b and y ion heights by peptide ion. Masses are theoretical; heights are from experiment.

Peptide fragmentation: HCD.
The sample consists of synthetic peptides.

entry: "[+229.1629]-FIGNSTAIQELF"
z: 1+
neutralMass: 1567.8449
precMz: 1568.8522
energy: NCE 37
mz_array: [377.24, 490.32, 547.34, 661.39, 748.42, 849.47, 920.50, 1033.59, 1161.65, 1290.69]
intensity_array: [9999, 5297, 2800, 5600, 5698, 9198, 9901, 4499, 2600, 1100]
label: ["b1", "b2", "b3", "b4", "b5", "b6", "b7", "b8", "b9", "b10"]

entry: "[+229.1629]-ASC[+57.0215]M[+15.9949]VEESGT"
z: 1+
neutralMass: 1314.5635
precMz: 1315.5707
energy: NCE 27
mz_array: [301.21, 388.24, 548.27, 695.31, 794.37, 923.42, 1015.37, 1052.46, 1139.49, 1196.51]
intensity_array: [1200, 900, 1899, 2400, 4399, 5097, 500, 9999, 6699, 4199]
label: ["b1", "b2", "b3", "b4", "b5", "b6", "y9", "b7", "b8", "b9"]

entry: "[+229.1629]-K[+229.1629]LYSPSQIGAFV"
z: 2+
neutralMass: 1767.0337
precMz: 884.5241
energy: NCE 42
mz_array: [118.09, 265.15, 567.85, 587.43, 631.88, 688.42, 700.51, 716.93, 752.45, 863.58, 950.61, 1134.69, 1262.75]
intensity_array: [100, 1800, 5297, 3501, 9999, 1400, 1999, 2900, 400, 2099, 2500, 1000, 900]
label: ["y1", "y2", "b6^2", "b1", "b7^2", "b8^2", "b2", "b9^2", "b10^2", "b3", "b4", "b6", "b7"]

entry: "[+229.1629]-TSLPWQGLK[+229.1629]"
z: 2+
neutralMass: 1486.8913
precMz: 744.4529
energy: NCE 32
mz_array: [331.22, 376.28, 418.25, 479.29, 489.36, 531.33, 535.83, 546.38, 628.39, 674.44, 814.47, 860.52, 942.52, 957.57, 999.55, 1070.66, 1112.63, 1157.69]
intensity_array: [1600, 2400, 3899, 500, 600, 7001, 200, 3000, 300, 1700, 900, 1100, 1200, 9999, 700, 900, 700, 1300]
label: ["b1", "y1", "b2", "y6^2", "y2", "b3", "y7^2", "y3", "b4", "y4", "b5", "y5", "b6", "y6", "b7", "y7", "b8", "y8"]

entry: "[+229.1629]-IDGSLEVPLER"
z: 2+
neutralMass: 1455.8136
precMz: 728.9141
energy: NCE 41
mz_array: [175.12, 304.16, 343.25, 417.25, 458.28, 514.30, 515.30, 602.33, 613.37, 715.42, 742.41, 844.46, 855.49, 942.53, 943.53, 999.55, 1040.58, 1114.57, 1153.67, 1282.71]
intensity_array: [8598, 900, 2199, 200, 4899, 4399, 1500, 4099, 4799, 3798, 500, 9999, 500, 500, 2600, 6601, 100, 2099, 100, 600]
label: ["y1", "y2", "b1", "y3", "b2", "y4", "b3", "b4", "y5", "b5", "y6", "b6", "y7", "y8", "b7", "y9", "b8", "y10", "b9", "b10"]

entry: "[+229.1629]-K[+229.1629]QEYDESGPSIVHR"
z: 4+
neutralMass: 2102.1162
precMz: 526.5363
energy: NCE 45
mz_array: [156.59, 175.12, 206.13, 294.22, 312.18, 354.71, 358.25, 411.25, 422.77, 504.30, 524.33, 561.81, 587.43, 611.36, 626.33, 669.85, 698.36, 708.42, 715.49, 765.44, 844.53, 852.47, 1122.62]
intensity_array: [200, 3899, 100, 500, 1700, 400, 1100, 3000, 3899, 1300, 1600, 9999, 200, 3501, 2400, 1100, 1400, 900, 100, 400, 100, 200, 200]
label: ["y2^2", "y1", "y3^2", "b1^2", "y2", "y6^2", "b2^2", "y3", "b3^2", "b4^2", "y4", "b5^2", "b1", "y5", "b6^2", "b7^2", "b8^2", "y6", "b2", "y7", "b3", "y8", "b5"]

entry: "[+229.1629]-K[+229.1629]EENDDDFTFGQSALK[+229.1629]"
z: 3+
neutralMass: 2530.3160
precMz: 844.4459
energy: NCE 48
mz_array: [294.22, 358.74, 376.28, 423.26, 480.28, 489.36, 537.80, 560.40, 587.43, 595.31, 647.43, 652.82, 716.47, 726.36, 775.49, 832.51, 959.56, 979.58, 1074.58, 1304.64]
intensity_array: [700, 1300, 9398, 1200, 600, 4299, 4399, 2199, 1400, 4099, 2300, 9999, 700, 500, 400, 1000, 300, 300, 400, 600]
label: ["b1^2", "b2^2", "y1", "b3^2", "b4^2", "y2", "b5^2", "y3", "b1", "b6^2", "y4", "b7^2", "b2", "b8^2", "y5", "y6", "b4", "y7", "b5", "b7"]

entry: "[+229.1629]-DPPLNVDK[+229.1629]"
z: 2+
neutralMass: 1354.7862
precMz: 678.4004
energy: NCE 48
mz_array: [345.20, 376.28, 442.25, 491.30, 506.31, 590.37, 652.39, 704.41, 766.43, 817.50, 914.55, 1011.60]
intensity_array: [9999, 5698, 1200, 1600, 200, 800, 200, 1100, 300, 400, 500, 500]
label: ["b1", "y1", "b2", "y2", "y7^2", "y3", "b4", "y4", "b5", "y5", "y6", "y7"]

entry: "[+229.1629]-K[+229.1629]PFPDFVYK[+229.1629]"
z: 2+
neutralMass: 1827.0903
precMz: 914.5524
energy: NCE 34
mz_array: [376.28, 522.32, 539.34, 587.43, 595.85, 638.41, 645.39, 785.48, 831.55, 900.50, 997.56, 1043.63, 1144.62, 1190.70, 1241.68, 1289.77, 1452.83]
intensity_array: [3501, 400, 2800, 9999, 600, 700, 500, 3300, 1400, 400, 2400, 2099, 300, 500, 6401, 600, 400]
label: ["y1", "b5^2", "y2", "b1", "b6^2", "y3", "b7^2", "y4", "b3", "y5", "y6", "b5", "y7", "b6", "y8", "b7", "b8"]

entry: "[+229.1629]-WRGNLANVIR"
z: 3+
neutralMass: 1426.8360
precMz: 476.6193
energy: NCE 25
mz_array: [175.12, 286.68, 501.31, 521.29, 570.83, 572.35, 627.37]
intensity_array: [9999, 2500, 2500, 3750, 7499, 1250, 5000]
label: ["y1", "y5^2", "y4", "b7^2", "b8^2", "y5", "b9^2"]

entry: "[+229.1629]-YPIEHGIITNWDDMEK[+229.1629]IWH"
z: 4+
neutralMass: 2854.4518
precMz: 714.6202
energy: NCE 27
mz_array: [156.08, 342.16, 435.24, 463.75, 520.29, 536.79, 576.83, 594.31, 684.38, 708.69, 732.41, 801.08, 838.77, 852.41, 892.45, 900.80, 908.95, 994.00]
intensity_array: [8568, 4284, 5712, 9999, 7143, 1428, 4284, 1428, 2856, 4284, 4284, 4284, 7143, 2856, 2856, 1428, 4284, 2856]
label: ["y1", "y2", "b5^2", "b6^2", "b7^2", "y6^2", "b8^2", "y7^2", "b10^2", "y15^3", "b4", "b16^3", "b17^3", "y11^2", "b13^2", "b18^3", "y12^2", "y14^2"]

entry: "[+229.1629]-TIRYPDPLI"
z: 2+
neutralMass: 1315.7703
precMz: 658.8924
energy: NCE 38
mz_array: [245.19, 331.22, 342.24, 382.24, 430.76, 444.30, 488.28, 536.80, 593.35, 600.40, 975.55]
intensity_array: [100, 200, 400, 200, 200, 200, 9999, 500, 400, 100, 300]
label: ["y2", "b1", "y3", "b4^2", "b5^2", "b2", "b6^2", "b7^2", "b8^2", "b3", "b6"]